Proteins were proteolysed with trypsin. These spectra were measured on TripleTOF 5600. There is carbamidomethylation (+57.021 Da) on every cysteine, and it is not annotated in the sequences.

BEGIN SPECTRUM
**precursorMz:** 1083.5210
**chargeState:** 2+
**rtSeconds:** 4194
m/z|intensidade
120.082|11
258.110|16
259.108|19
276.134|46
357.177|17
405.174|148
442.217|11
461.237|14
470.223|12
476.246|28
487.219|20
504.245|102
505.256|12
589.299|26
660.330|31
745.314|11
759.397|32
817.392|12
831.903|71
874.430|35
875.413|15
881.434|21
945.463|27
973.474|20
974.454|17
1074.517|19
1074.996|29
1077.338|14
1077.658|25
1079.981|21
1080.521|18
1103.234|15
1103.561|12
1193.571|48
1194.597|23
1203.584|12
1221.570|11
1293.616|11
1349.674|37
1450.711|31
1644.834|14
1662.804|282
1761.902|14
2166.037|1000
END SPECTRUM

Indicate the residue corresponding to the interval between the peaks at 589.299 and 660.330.
Observed 71.031, residue mass 71.037, matched to alanine (A).

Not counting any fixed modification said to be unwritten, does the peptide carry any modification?
Negative.

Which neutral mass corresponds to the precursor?
Subtract 1.00728 from the m/z and multiply the result by 2: 2165.027 Da.

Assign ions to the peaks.
120.082 F immonium; 258.110 QE internal; 259.108 b2-NH3; 276.134 b2; 357.177 QEV internal; 405.174 b3; 461.237 y4; 470.223 PDTGV internal; 487.219 b4-NH3; 504.245 b4; 589.299 y6; 660.330 y7; 759.397 y8; 831.903 y17^2+; 874.430 y9; 881.434 y18^2+; 945.463 y10; 973.474 b9; 1074.517 b10; 1074.996 p-NH3^2+; 1193.571 y12; 1203.584 b11-H2O; 1221.570 b11; 1349.674 y14; 1450.711 y15; 1662.804 y17; 2166.037 p

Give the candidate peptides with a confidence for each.
FQEVPDTGVTFADVAGADQAK
Confidence in the match: 99%
Close rivals: nothing close